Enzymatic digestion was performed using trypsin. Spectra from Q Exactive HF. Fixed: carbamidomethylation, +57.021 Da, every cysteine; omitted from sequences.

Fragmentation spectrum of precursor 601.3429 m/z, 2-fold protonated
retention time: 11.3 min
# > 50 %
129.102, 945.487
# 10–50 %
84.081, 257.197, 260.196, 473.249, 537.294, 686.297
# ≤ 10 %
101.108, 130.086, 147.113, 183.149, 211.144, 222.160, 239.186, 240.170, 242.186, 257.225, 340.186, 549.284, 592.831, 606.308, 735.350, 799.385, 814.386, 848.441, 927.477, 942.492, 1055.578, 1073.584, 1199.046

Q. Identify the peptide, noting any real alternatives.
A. KKPLEGSSDLK (secure)

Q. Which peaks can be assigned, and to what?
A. 84.081 -> immonium K-17, 101.108 -> a1, 129.102 -> y1-18, 130.086 -> y1-17, 147.113 -> y1, 183.149 -> int PL-28, 211.144 -> int PL, 239.186 -> b2-18, 240.170 -> b2-17, 242.186 -> y2-18, 257.197 -> b2, 260.196 -> y2, 340.186 -> int PLE, 473.249 -> y9^2, 537.294 -> y10^2, 549.284 -> y5, 592.831 -> precursor-17^2, 606.308 -> y6, 735.350 -> y7, 848.441 -> y8, 927.477 -> y9-18, 942.492 -> b9, 945.487 -> y9, 1055.578 -> b10, 1073.584 -> y10

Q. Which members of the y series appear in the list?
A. y1, y2, y5, y6, y7, y8, y9 and y10.

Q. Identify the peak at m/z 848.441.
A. The identity of the m/z 848.441 peak is y8: the last 8 residues (LEGSSDLK), charge 1+.